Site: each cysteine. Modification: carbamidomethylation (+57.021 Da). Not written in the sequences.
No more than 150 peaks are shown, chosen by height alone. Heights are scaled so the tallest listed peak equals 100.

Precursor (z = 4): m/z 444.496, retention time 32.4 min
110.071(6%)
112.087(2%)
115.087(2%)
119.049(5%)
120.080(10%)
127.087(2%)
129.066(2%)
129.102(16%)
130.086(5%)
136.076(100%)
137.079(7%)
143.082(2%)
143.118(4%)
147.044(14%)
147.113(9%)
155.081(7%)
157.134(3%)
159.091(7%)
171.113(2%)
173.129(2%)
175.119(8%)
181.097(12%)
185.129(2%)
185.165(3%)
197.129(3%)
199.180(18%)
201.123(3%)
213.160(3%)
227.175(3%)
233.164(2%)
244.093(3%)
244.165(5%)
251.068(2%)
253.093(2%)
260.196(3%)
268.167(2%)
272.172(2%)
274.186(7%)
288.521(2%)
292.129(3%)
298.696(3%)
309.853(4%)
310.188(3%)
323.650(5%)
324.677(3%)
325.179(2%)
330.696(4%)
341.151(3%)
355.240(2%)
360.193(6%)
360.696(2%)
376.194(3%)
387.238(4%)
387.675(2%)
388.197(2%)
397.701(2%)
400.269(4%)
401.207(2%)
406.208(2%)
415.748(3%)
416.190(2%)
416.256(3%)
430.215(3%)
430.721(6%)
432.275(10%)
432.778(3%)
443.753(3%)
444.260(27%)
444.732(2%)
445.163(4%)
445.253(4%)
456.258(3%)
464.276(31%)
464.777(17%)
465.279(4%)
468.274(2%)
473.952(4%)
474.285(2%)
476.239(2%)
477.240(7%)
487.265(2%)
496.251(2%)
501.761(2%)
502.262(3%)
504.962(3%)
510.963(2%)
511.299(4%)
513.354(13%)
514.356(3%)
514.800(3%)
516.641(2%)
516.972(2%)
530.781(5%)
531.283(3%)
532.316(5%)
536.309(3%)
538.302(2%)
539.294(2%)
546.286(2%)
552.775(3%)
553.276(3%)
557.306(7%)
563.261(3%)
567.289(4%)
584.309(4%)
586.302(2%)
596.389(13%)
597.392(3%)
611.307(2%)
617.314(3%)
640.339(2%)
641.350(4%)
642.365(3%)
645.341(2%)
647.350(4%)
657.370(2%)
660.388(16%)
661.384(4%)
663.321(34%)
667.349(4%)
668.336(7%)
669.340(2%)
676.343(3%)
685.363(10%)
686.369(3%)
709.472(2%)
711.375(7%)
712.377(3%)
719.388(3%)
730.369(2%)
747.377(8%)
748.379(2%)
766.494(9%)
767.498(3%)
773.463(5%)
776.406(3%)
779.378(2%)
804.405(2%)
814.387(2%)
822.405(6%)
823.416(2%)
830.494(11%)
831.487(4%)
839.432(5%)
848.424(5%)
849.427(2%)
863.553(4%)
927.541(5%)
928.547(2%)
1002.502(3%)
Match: YQDRLATPGLM(ox)IRPK [high, 99%]
Formula: C78H131N23O22S; Bond coverage: 12 of 14; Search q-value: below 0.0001; Residues the ladder does not order: Y1-Q2, D3-R4
Fragment annotation:
112.087  immonium R-NH3
129.102  y1-H2O
130.086  y1-NH3
136.076  immonium Y
137.079  immonium Y iso1
147.113  y1
244.165  y2
268.167  int PGL
292.129  b2
298.696  y5-CH4SO++
309.853  y8+++
310.188  y8+++ iso1
330.696  y5++
355.240  y6-CH4SO++
387.238  y6++
400.269  y3
415.748  y7++
432.275  y8-CH4SO++
432.778  y8-CH4SO++ iso1
456.258  int DRLA
464.276  y8++
464.777  y8++ iso1
465.279  y8++ iso2
501.761  b9++
502.262  b9++ iso1
513.354  y4
514.356  y4 iso1
514.800  y9++
563.261  b4
596.389  y5-CH4SO
597.392  y5-CH4SO iso1
660.388  y5
676.343  b5
709.472  y6-CH4SO
719.388  a6
747.377  b6
748.379  b6 iso1
766.494  y7-CH4SO
767.498  y7-CH4SO iso1
773.463  y6
830.494  y7
848.424  b7
849.427  b7 iso1
927.541  y8
928.547  y8 iso1
1002.502  b9
Probably mixed in: LIWTSNR [z=2] - y1 175.119, b2 227.175, y3 376.194, y4 477.240, y5 663.321, y6 776.406

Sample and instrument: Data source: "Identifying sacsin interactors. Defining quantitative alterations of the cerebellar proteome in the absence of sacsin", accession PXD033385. Species in the dataset: Homo sapiens and Mus musculus. Sample conditions: strain: C57BL/6; material: cerebellum; genotype: Sacs knockout; extract: whole tissue lysate (8 M urea); method: Orbitrap Exploris 480. Proteins were subjected to digestion with trypsin. The technique used to fragment the peptides was HCD.